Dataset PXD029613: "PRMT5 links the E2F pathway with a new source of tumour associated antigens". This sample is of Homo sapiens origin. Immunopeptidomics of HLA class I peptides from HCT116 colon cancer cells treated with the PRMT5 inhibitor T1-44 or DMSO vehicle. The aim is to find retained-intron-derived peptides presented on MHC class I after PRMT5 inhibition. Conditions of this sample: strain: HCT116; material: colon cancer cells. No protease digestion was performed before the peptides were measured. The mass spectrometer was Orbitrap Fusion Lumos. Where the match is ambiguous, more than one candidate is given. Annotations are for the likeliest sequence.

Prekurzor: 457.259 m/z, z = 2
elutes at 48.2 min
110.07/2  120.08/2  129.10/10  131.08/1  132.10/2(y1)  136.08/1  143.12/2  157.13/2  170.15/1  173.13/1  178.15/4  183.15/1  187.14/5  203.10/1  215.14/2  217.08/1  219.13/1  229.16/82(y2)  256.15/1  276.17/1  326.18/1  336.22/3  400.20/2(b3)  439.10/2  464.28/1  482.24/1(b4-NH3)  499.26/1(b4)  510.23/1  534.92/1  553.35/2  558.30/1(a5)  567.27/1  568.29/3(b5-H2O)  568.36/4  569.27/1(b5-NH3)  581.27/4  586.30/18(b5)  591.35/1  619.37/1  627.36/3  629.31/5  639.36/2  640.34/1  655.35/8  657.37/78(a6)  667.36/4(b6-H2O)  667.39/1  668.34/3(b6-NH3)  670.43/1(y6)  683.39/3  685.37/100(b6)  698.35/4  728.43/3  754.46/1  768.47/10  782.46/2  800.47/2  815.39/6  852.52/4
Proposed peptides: {"NERVSVPL": "secure, 99%"}
Modifications: none
Molecular formula: C39H68N12O13
Theoretical neutral mass: 912.5029 Da
Matched intensity: 71%
Protein: Tubulin-specific chaperone D (TBCD, Q9BTW9)
Order not fixed by the main ion series: N1-E2